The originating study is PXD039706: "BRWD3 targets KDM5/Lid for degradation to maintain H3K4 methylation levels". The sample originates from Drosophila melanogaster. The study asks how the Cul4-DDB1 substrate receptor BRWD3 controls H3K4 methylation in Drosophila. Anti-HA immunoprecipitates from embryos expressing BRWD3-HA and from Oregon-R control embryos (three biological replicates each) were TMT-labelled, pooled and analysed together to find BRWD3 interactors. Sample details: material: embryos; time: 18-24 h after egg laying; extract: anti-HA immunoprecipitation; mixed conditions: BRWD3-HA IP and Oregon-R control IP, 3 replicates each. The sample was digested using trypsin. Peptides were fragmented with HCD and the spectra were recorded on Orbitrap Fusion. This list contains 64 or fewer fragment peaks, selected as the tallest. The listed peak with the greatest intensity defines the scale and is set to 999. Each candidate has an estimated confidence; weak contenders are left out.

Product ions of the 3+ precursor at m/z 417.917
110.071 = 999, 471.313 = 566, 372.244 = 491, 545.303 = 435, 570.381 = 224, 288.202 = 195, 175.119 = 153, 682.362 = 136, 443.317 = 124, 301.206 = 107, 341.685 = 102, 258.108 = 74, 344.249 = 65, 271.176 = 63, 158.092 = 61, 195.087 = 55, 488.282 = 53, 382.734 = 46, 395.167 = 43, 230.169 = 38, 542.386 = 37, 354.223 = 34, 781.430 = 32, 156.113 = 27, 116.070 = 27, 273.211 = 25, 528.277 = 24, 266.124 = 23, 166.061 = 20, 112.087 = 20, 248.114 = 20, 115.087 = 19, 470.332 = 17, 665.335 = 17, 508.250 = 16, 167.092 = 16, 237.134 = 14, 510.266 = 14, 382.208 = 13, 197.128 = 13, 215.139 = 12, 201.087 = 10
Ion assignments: immonium H (110.071); immonium R-NH3 (112.087); y1-NH3 (158.092); internal-HG-CO (167.092); y1 (175.119); internal-HG (195.087); internal-AE (201.087); cleaved tag (230.169); internal-VH (237.134); internal-GAE (258.108); internal-HGA (266.124); y2-NH3 (271.176); a1 (273.211); y2 (288.202); b1 (301.206); y6++ (341.685); a2 (344.249); b5++ (354.223); b2 (372.244); b6++ (382.734); internal-HGAE (395.167); a3 (443.317); b3 (471.313); y4 (488.282); y5-NH3 (528.277); a4 (542.386); y5 (545.303); b4 (570.381); y6-NH3 (665.335); y6 (682.362); y7 (781.430)
Leading candidate: [+229.1629]-AAVVHGAELR
Est. probability: 99%
Modifications: a TMT 6/10/11-plex tag on the N-terminus
Molecular formula: C52[13C]4H95N16[15N]O15
Calculated monoisotopic mass: 1250.7298 Da
Explained intensity: 96%